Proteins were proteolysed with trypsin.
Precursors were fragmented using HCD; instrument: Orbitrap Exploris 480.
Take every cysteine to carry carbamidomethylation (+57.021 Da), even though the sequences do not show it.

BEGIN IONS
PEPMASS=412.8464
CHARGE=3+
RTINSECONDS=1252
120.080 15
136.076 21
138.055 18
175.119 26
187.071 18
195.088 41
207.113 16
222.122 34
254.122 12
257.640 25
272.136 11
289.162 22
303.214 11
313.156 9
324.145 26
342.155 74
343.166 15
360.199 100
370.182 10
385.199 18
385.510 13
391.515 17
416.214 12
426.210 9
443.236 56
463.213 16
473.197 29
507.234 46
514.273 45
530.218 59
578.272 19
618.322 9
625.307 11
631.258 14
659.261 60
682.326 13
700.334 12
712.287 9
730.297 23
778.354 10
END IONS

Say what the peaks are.
120.080 immonium F; 175.119 y1; 187.071 internal GE; 195.088 b2; 272.136 y2-NH3; 289.162 y2; 324.145 b3-H2O; 342.155 b3; 360.199 y3; 473.197 b4; 530.218 b5; 578.272 y5; 659.261 b6

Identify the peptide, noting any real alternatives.
HGFMGESMANR
Estimated confidence: high, 99%
Not ruled out: nothing close

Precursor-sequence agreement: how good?
-0.2 ppm, based on a calculated m/z of 412.8465.

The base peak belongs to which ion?
That peak, m/z 360.199, is y3: the last 3 residues (ANR), charge 1+.

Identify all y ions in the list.
y1, y2, y3 and y5.